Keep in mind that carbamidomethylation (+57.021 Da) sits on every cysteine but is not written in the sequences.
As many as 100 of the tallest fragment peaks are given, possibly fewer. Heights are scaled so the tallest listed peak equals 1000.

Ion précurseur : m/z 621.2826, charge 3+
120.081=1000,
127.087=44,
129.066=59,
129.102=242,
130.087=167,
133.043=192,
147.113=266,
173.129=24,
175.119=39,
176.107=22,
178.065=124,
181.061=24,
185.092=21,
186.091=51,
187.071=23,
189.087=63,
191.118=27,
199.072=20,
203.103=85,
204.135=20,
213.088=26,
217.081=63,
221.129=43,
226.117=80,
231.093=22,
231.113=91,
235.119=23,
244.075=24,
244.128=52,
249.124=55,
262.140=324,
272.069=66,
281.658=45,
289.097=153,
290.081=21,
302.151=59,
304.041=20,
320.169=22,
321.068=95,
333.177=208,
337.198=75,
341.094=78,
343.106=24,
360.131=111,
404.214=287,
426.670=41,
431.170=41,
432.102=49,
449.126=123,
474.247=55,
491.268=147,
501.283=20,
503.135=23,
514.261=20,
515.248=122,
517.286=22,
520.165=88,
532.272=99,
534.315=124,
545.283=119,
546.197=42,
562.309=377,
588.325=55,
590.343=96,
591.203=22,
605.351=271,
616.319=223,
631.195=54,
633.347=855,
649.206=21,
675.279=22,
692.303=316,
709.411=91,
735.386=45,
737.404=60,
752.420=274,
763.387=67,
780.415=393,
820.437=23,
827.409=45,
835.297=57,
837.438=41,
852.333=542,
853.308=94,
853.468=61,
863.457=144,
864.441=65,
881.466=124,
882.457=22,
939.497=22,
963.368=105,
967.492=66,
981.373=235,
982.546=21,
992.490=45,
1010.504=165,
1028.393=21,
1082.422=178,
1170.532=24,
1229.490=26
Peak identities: y1 147.113, y2 262.140, y3 333.177, y4 404.214, y5 532.272, y6 692.303, y7 852.333, y7^2+ 426.670, y8 981.373, y9 1082.422, y10 1229.490, b2 320.169, b3 491.268, b4 562.309, b4^2+ 281.658, b5 633.347, b6 780.415, b7 881.466, b8 1010.504, b9 1170.532, y1-H2O 129.102, y1-NH3 130.087, y2-H2O 244.128, y5-H2O 514.261, y5-NH3 515.248, y6-NH3 675.279, y8-H2O 963.368, b3-NH3 474.247, b4-NH3 545.283, b5-NH3 616.319, b6-NH3 763.387, b7-H2O 863.457, b7-NH3 864.441, b8-H2O 992.490, a4 534.315, a5 605.351, a6 752.420, a7 853.468, int AD 187.071, int FT-CO 221.129, int FT-H2O 231.113, int FT 249.124, int EC-H2O 272.069, int CQ 289.097, int EC 290.081, int CC 321.068, int CQA 360.131, int CQAA 431.170, int CCQ 449.126, int CCQA 520.165, immonium F 120.081, immonium C(cam) 133.043
Possible sequences:
1) RYK[Carbamyl]AAFTECCQAADK	likely
2) [Carbamyl]-RYKAAFTECCQAADK	long shot
The peaks do not settle the modification site.
Source protein: Albumin (ALB, P02768) | Organism: Homo sapiens | Precursor neutral mass: 1860.826 Da

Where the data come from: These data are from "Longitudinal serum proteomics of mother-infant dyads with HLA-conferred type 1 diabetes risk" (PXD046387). Sample organism: Homo sapiens. Recorded for this sample: material: serum; clinical group: HLA-conferred type 1 diabetes risk. Digest: trypsin. Acquisition details: instrument Q Exactive HF, fragmentation HCD.